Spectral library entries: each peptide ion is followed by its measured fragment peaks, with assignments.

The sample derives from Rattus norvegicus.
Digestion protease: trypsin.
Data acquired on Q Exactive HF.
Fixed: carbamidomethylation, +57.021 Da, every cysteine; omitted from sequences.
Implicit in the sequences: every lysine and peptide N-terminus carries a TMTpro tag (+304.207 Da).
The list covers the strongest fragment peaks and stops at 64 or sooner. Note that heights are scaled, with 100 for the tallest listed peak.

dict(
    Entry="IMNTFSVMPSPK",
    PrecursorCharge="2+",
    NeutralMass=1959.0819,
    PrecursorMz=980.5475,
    ms2=[(120.081, 2, "immonium F"), (230.170, 13), (232.177, 2), (233.180, 6), (305.214, 17, "tag ion"), (388.236, 2), (388.288, 4), (390.303, 19, "a1"), (393.253, 2), (417.295, 2), (418.298, 45, "b1"), (451.320, 7, "y1"), (521.344, 2, "a2"), (547.370, 3), (548.372, 87, "y2"), (549.339, 21, "b2"), (571.319, 4), (577.339, 2), (617.394, 2, "y3-H2O"), (635.406, 10, "y3"), (645.389, 3), (663.382, 23, "b3"), (703.361, 2), (708.380, 2), (714.447, 5, "y4-H2O"), (720.397, 3), (731.455, 3), (732.457, 100, "y4"), (736.435, 6, "a4"), (746.419, 4, "b4-H2O"), (764.429, 25, "b4"), (863.497, 38, "y5"), (867.471, 2), (883.502, 9, "a5"), (893.486, 5, "b5-H2O"), (894.475, 2, "b5-NH3"), (911.497, 23, "b5"), (962.569, 6, "y6"), (963.495, 3), (970.534, 4, "a6"), (997.529, 2), (998.530, 39, "b6"), (1049.598, 12, "y7"), (1051.592, 2), (1069.603, 9, "a7"), (1079.587, 37, "b7-H2O"), (1097.599, 38, "b7"), (1196.666, 6, "y8"), (1200.644, 4, "a8"), (1210.628, 2, "b8-H2O"), (1211.614, 3, "b8-NH3"), (1228.639, 46, "b8"), (1297.715, 4, "y9"), (1394.716, 2, "b10-H2O"), (1411.755, 3, "y10"), (1412.724, 7, "b10"), (1542.798, 5, "y11"), (1655.882, 3), (1730.925, 2), (1781.933, 3), (1785.946, 4), (1798.950, 15), (1803.966, 28), (1942.068, 9)]
)
Est. probability: 99%

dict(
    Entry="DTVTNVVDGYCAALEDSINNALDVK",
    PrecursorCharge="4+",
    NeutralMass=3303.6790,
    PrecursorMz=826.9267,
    ms2=[(110.071, 4), (120.081, 8), (136.076, 25, "immonium Y"), (157.134, 3), (186.124, 4), (193.097, 3), (198.087, 5, "int(TN-H2O)"), (216.098, 8, "int(TN)"), (229.093, 5, "int(NN)"), (230.170, 5), (232.075, 5, "int(CA)"), (272.124, 5, "int(VDG)"), (290.114, 3), (300.130, 6, "int(NNA)"), (303.112, 12, "int(CAA)"), (305.215, 5, "tag ion"), (348.257, 3), (388.289, 4), (416.196, 4, "int(CAAL)"), (420.242, 4, "b1"), (450.318, 5), (451.320, 77, "y1"), (467.260, 3), (521.289, 14, "b2"), (550.389, 42, "y2"), (598.388, 4), (615.274, 3), (620.358, 45, "b3"), (638.223, 5), (664.413, 5), (665.416, 70, "y3"), (703.394, 31, "b4-H2O"), (721.405, 27, "b4"), (777.497, 3), (778.500, 45, "y4"), (807.452, 4, "a5"), (817.437, 26, "b5-H2O"), (834.446, 6), (835.448, 100, "b5"), (849.536, 15, "y5"), (857.400, 4), (878.463, 3), (889.495, 4), (906.521, 12, "a6"), (917.490, 3, "b6-NH3"), (928.436, 4), (933.512, 3), (934.516, 96, "b6"), (963.580, 9, "y6"), (967.567, 3), (1015.521, 5), (1033.585, 43, "b7"), (1060.597, 4, "y7-NH3"), (1077.623, 18, "y7"), (1088.468, 3), (1129.604, 4), (1148.613, 18, "b8"), (1190.708, 3, "y8"), (1205.634, 31, "b9"), (1277.743, 4, "y9"), (1340.701, 4, "a10"), (1368.699, 17, "b10"), (1392.767, 4, "y10"), (1521.808, 4, "y11")]
)
Est. probability: 99%